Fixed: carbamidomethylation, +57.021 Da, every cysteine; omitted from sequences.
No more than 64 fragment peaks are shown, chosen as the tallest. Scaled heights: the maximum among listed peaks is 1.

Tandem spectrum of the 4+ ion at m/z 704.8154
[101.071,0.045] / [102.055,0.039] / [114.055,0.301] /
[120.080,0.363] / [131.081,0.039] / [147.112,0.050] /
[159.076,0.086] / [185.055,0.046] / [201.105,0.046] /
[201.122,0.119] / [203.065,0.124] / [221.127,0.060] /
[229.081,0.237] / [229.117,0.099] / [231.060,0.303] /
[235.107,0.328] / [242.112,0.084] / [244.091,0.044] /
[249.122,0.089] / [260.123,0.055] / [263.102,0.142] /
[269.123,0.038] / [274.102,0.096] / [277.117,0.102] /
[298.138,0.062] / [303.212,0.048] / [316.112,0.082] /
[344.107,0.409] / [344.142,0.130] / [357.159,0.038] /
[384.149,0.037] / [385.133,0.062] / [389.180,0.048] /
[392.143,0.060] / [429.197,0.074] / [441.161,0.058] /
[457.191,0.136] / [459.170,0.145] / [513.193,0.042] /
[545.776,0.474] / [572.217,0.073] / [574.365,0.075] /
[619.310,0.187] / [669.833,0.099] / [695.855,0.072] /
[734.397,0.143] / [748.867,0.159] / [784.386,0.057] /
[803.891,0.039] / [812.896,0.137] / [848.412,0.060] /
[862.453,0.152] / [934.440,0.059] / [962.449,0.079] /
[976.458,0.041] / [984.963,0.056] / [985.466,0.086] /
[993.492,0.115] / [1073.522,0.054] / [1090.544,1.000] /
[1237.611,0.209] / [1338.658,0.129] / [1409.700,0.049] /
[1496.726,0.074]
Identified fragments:
101.071,imm. Q
102.055,imm. E
114.055,b1+
120.080,imm. F
131.081,TG-CO internal
147.112,y1+
159.076,TG internal
201.122,DL-CO internal
203.065,DD-CO internal
221.127,TF-CO internal
229.081,b2+
229.117,DL internal
231.060,DD internal
235.107,DF-CO internal
242.112,SAT-H2O internal
244.091,GDA internal
249.122,TF internal
260.123,SAT internal
263.102,DF internal
274.102,TGD internal
277.117,FE internal
303.212,y2+
316.112,a3+
344.107,b3+
344.142,DDL internal
357.159,PMQ internal
392.143,DFE internal
429.197,a4+
457.191,b4+
459.170,DDLD internal
545.776,y9++
572.217,b5+
574.365,y5+
619.310,y10++
669.833,y11++
734.397,y6+
748.867,y13++
784.386,y14++
803.891,y15-H2O++
812.896,y15++
848.412,y16++
862.453,y7+
934.440,y18++
976.458,y8-NH3+
984.963,y19++
985.466,y19++ iso1
993.492,y8+
1073.522,y9-NH3+
1090.544,y9+
1237.611,y10+
1338.658,y11+
1409.700,y12+
1496.726,y13+
Call: [Acetyl]-ADDLDFETGDAGASATFPMQCSALRK (confident, 99%)
Modifications: acetylation on the N-terminus | Formula: C118H182N32O44S2 | Error: -3.7 ppm | Matched intensity: 93% | Bond coverage: 21 of 25 | Neutral mass: 2815.232 Da

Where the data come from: The analysed material came from Homo sapiens. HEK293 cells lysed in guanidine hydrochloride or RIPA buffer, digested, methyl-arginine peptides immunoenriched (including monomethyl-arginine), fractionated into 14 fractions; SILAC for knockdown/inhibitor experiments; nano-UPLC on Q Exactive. Experimental condition: strain: HEK293; material: cells; extract: total proteome; method: SILAC labelling; fraction: 06. Peptides were produced with trypsin as the protease. The data were collected using HCD fragmentation.